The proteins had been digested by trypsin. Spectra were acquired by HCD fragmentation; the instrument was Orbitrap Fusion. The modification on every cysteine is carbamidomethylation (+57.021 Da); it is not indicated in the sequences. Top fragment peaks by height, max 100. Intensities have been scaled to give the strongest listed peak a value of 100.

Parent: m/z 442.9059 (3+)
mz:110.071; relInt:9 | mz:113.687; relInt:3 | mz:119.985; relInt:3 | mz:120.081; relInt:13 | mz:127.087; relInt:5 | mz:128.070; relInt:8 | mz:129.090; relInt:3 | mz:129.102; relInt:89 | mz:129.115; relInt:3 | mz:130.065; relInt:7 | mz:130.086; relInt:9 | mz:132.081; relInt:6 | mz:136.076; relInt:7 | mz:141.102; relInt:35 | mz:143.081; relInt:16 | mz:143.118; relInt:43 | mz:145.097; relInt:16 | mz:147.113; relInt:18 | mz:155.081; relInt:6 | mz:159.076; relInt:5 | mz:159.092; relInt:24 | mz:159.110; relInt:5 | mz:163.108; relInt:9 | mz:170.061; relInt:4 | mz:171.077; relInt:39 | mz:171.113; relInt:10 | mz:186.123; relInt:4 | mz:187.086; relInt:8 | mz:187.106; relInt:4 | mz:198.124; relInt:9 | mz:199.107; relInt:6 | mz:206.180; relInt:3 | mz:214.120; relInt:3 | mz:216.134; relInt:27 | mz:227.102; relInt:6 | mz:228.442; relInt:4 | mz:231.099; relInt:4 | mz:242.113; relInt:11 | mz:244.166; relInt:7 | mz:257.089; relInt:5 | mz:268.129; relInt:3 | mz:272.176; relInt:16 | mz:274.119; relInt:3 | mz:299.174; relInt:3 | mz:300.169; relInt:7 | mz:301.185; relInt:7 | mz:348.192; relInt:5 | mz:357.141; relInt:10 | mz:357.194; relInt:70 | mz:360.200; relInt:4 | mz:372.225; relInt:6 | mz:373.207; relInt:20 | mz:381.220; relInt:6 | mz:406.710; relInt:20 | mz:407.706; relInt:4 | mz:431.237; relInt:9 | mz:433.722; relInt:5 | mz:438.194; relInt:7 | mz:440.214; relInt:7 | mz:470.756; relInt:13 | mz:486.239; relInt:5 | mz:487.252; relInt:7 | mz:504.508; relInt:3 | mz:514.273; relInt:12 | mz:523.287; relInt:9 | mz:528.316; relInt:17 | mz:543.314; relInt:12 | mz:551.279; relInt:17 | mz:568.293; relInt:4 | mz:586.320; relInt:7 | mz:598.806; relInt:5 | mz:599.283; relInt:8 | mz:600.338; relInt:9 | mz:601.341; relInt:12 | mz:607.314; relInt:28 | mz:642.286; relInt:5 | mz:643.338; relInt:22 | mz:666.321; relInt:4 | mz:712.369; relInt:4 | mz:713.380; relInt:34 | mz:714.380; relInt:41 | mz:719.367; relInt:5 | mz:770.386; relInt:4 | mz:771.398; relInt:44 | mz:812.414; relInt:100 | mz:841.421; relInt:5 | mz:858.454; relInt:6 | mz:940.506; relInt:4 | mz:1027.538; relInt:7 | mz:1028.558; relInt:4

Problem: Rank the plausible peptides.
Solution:
  LWSKPEVNPEK (0.99)

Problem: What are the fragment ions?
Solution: y1-H2O 129.102, y1-NH3 130.086, y1 147.113, imm(W) 159.092, y3^2 187.106, a2 272.176, b2 300.169, y3 373.207, y7^2 406.710, PEVN internal 440.214, y8^2 470.756, y4 487.252, y9^2 514.273, y5 586.320, y10-NH3^2 598.806, y10^2 607.314, y7 812.414, y8 940.506, y9 1027.538